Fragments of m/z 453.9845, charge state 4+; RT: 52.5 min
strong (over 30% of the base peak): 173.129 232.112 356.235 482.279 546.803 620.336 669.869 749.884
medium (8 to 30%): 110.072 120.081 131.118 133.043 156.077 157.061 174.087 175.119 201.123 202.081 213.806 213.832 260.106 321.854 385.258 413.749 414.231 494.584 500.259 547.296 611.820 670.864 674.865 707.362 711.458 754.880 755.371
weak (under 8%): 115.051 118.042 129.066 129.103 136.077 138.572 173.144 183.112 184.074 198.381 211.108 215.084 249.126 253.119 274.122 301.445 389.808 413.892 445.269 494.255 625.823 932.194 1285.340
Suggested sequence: NSIC[+57.0215]VFEHDIGRPLR, secure
Mods: carbamidomethylation on C4; Elemental formula: C78H125N25O23S; Calculated monoisotopic mass: 1811.9101 Da; Explained intensity: 69%; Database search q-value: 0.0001; From protein: Amine oxidase (aoc2, A0A8M1N4I9); Protein positions: 415-429; Taxon: Danio rerio; Order not shown by the fragments: N1-S2, I10-R12, P13-L14
Identified fragments: 175.119 is y1, 385.258 is y3, 711.458 is y6, 356.235 is y6 2+, 413.749 is y7 2+, 482.279 is y8 2+, 321.854 is y8 3+, 546.803 is y9 2+, 620.336 is y10 2+, 413.892 is y10 3+, 669.869 is y11 2+, 749.884 is y12 2+, 500.259 is y12 3+, 202.081 is b2, 611.820 is y10-NH3 2+, 184.074 is b2-H2O, 174.087 is a2, 173.129 is internal SI-CO, 183.112 is internal SI-H2O, 201.123 is internal SI, 232.112 is internal C[+57.0215]V-CO, 260.106 is internal C[+57.0215]V, 274.122 is internal IC[+57.0215], 110.072 is H immonium, 120.081 is F immonium, 133.043 is C(cam) immonium

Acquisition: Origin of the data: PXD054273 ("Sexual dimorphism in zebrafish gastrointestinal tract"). Sampled organism(s): Danio rerio. Sample details: material: gastrointestinal tract. Digestion of the proteins employed trypsin. Note that the data were acquired on Q Exactive HF with HCD fragmentation.